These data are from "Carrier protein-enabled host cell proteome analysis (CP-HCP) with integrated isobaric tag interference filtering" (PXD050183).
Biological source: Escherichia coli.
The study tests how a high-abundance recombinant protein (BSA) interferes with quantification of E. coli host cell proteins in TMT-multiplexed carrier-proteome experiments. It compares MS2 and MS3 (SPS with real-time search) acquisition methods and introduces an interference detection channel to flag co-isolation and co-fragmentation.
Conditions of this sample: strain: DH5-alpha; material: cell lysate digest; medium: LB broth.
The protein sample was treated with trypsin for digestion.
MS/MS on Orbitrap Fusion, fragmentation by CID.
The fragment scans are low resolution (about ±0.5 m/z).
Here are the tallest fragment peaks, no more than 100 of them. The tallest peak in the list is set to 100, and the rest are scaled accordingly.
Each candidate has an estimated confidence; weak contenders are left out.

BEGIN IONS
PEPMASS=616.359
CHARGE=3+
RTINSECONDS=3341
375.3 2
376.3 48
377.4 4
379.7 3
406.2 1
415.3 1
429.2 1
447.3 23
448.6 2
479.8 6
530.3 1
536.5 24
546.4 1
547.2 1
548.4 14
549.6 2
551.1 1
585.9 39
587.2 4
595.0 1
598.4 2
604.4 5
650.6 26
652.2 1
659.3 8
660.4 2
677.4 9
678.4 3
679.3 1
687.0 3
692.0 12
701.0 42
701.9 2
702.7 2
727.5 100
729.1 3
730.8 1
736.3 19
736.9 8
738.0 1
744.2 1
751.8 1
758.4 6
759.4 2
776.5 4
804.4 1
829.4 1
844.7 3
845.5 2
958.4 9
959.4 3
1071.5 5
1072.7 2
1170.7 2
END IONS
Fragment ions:
* 727.5 = b12-H2O++
* 376.3 = y1
* 701.0 = b11++
* 585.9 = b9++
* 650.6 = b10++
* 536.5 = b8++ or y8-H2O++
* 447.3 = y2
* 736.3 = b12++
* 548.4 = y3
* 692.0 = b11-H2O++
* 677.4 = y4
* 958.4 = b7
* 659.3 = y4-H2O
* 479.8 = b7++
* 1071.5 = b8
* 377.4 = y1 isotope
* 776.5 = y5
* 678.4 = y4 isotope
* 959.4 = b7 isotope
* 1170.7 = b9
* 1072.7 = b8 isotope
* 829.4 = b6
Best hit: (+229.16)-IDQATAEIVETAK(+229.16) [99%]
Mods: a TMT 6/10/11-plex tag on the N-terminus and a TMT 6/10/11-plex tag on K13
Matched intensity: 85%
Bond coverage: 7 of 12
Observed mass: 1846.055 Da
Cleavage: one end was not made by the enzyme
Stretches of unproven order: I1-A6